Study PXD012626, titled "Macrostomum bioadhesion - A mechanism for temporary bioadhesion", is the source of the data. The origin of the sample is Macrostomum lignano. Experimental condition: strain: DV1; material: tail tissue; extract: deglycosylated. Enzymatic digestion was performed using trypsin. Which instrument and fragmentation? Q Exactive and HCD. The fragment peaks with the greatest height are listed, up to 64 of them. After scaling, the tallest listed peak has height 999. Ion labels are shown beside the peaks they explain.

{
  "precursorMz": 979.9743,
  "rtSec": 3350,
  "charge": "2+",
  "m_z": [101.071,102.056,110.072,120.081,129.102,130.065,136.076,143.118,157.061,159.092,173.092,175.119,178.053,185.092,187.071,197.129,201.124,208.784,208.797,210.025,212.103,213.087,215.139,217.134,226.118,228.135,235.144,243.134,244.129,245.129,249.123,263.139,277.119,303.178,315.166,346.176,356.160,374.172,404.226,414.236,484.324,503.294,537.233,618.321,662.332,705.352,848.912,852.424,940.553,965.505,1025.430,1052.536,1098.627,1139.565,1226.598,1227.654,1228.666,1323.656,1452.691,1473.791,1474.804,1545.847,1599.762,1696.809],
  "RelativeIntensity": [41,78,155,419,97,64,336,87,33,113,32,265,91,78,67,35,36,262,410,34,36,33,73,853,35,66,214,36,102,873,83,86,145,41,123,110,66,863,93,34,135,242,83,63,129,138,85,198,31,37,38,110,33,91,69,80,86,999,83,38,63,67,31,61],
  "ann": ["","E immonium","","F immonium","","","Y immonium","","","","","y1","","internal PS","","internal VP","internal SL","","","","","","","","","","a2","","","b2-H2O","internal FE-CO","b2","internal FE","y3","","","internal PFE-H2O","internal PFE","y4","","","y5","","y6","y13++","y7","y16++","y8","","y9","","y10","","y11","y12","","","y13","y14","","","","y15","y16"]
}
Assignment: YVPFEPSSSLFSDVTGAR (prob. 90%)
PTMs: none
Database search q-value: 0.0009
Residues the ladder does not order: Y1-V2, G16-A17